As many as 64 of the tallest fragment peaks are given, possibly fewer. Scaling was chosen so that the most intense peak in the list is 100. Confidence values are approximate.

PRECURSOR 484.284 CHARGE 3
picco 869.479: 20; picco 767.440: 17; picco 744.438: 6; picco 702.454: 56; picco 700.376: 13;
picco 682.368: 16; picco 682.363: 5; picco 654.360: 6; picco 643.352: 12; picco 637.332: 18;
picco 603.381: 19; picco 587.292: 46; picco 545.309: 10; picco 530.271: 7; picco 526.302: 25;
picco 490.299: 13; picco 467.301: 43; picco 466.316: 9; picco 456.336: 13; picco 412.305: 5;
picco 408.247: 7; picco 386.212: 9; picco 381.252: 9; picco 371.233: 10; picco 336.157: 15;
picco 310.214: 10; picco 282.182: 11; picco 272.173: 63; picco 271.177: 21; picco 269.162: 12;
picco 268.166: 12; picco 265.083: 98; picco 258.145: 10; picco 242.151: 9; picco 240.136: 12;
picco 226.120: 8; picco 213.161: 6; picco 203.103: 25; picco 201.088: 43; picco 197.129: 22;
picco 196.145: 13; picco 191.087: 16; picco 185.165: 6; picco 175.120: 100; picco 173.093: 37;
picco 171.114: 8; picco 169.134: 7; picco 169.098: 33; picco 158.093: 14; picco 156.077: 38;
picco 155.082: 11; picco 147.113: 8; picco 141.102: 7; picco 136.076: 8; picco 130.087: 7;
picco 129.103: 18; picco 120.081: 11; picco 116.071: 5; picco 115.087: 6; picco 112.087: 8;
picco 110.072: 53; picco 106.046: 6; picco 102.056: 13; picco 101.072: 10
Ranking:
1) EKPAVIILGSGPNR (probable, 90%)
Modified residues: none; Formula: C64H111N19O19; Share of listed intensity explained: 25%; Cleavages seen: 6 of 13; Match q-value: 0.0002; Source protein: Carbamoyl phosphate synthase large chain (carB, A0ABY3ZFN0); Measured neutral mass: 1449.830 Da; Order not shown by the fragments: E1-K2, P3-I7, S10-G11, P12-N13
Annotation: a1 at 102.056, immonium R-17 at 112.087, y1-17 at 158.093, b3-18^2 at 169.098, y1 at 175.120, b2-18 at 240.136, b2 at 258.145, int. PAV at 268.166, int. ILGS at 371.233, int. PAVI at 381.252, y3 at 386.212, y5 at 530.271, y6 at 587.292, y7-18 at 682.363, y7 at 700.376

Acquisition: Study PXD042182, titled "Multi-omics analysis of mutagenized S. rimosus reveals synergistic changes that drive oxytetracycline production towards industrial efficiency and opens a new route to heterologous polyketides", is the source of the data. Sample origin: Streptomyces rimosus subsp. rimosus. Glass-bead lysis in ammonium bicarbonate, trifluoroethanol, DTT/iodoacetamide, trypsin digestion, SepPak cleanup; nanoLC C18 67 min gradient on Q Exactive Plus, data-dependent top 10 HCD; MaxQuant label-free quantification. Conditions of this sample: material: cells. Protease: trypsin. The peak lists were processed by MaxQuant, which moves fragments of known charge to their 1+ m/z.